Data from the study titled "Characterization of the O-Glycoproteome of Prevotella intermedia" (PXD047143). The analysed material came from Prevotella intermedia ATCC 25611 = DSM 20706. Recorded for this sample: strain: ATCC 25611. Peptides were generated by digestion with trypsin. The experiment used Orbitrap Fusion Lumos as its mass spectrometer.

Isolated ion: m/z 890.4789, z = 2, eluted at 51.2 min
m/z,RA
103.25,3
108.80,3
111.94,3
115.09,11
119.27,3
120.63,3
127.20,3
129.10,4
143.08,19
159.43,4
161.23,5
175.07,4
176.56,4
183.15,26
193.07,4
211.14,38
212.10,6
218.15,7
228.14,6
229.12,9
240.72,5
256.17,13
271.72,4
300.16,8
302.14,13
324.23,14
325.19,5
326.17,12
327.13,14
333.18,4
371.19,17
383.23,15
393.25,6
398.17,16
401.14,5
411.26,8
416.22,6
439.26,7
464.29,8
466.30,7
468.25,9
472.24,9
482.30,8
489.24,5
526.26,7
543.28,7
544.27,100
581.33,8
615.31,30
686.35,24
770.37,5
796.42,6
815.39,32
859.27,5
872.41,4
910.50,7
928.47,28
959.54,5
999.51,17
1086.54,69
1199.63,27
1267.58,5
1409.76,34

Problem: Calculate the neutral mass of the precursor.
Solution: Evaluating 2 × (m/z − 1.00728) gives 1778.943 Da.

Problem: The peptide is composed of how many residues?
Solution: Residue count: 18.

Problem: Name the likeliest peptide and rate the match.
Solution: AALN[Deamidated]PIISAIEAAPNDAK
P(correct): 99%

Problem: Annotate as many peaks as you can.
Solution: {"y5": 544.27, "y11": 1086.54, "PI internal": 211.14, "y14": 1409.76, "y8": 815.39, "y6": 615.31, "y9": 928.47, "y12": 1199.63, "PI-CO internal": 183.15, "y7": 686.35, "b2": 143.08, "y10": 999.51, "b4": 371.19, "APND internal": 398.17, "PII internal": 324.23, "PND internal": 327.13, "b3": 256.17, "LN[Deamidated]P internal": 326.17, "a2": 115.09, "b5": 468.25, "LN[Deamidated] internal": 229.12, "PIISA internal": 482.30, "ALN[Deamidated] internal": 300.16, "b6": 581.33, "PIIS internal": 411.26, "LN[Deamidated]PI internal": 439.26, "y5-H2O": 526.26, "y2": 218.15, "PN internal": 212.10, "y3": 333.18, "y1-H2O": 129.10}